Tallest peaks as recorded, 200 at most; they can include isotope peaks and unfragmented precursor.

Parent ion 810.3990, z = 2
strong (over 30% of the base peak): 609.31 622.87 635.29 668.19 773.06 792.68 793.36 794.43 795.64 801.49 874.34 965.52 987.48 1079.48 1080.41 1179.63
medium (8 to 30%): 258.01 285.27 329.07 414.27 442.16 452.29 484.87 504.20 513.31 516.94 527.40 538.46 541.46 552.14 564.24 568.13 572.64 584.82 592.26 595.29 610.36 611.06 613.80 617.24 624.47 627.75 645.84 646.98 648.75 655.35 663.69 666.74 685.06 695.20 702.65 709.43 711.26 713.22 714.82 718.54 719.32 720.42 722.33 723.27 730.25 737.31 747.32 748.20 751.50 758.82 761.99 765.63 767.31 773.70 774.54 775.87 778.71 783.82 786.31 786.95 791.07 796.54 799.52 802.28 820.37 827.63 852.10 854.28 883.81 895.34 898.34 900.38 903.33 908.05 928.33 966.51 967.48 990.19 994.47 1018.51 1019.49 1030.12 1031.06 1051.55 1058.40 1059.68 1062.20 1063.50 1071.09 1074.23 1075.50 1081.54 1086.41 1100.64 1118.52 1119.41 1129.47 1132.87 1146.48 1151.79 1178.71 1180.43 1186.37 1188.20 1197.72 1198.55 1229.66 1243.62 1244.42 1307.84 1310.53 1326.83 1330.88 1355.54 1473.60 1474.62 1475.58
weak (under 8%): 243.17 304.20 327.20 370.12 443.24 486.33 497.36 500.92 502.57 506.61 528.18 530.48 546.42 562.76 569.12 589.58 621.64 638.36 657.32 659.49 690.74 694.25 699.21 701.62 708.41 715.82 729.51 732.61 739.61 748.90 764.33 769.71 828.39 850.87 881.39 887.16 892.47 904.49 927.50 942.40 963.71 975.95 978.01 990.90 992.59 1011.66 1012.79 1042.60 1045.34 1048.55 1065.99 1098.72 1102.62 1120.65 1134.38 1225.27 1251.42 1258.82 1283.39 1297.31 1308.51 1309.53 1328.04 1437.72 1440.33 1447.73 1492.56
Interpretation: LAQEVNGDALGEEFK (prob. 0.50); else IAQEVNGDALGEEFK (prob. 0.50)
The sequence fits with Ile and with Leu.
Neutral mass: 1618.783 Da
Peak assignments (first sequence):
  285.27 a3
  442.16 b4
  443.24 b4 M+1
  513.31 a5
  592.26 y5-NH3
  609.31 y5
  610.36 y5 M+1
  638.36 b6-NH3
  655.35 b6
  694.25 b7-H2O
  722.33 y6
  793.36 y7
  794.43 y7 M+1
  801.49 parent-H2O++
  881.39 b9-NH3
  898.34 b9
  965.52 y9
  966.51 y9 M+1
  994.47 b10-NH3
  1079.48 y10
  1179.63 b12-H2O
  1308.51 b13-H2O
  1473.60 b14

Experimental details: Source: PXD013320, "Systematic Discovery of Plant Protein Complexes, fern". The biological source of the sample is Ceratopteris richardii. Conditions of this sample: run type: fraction series; material: frond extract; extract: native extract, size exclusion chromatography. Cleavage enzyme: trypsin. Spectra from Orbitrap Fusion. Fragment masses are of low resolution, good to about 0.5 m/z.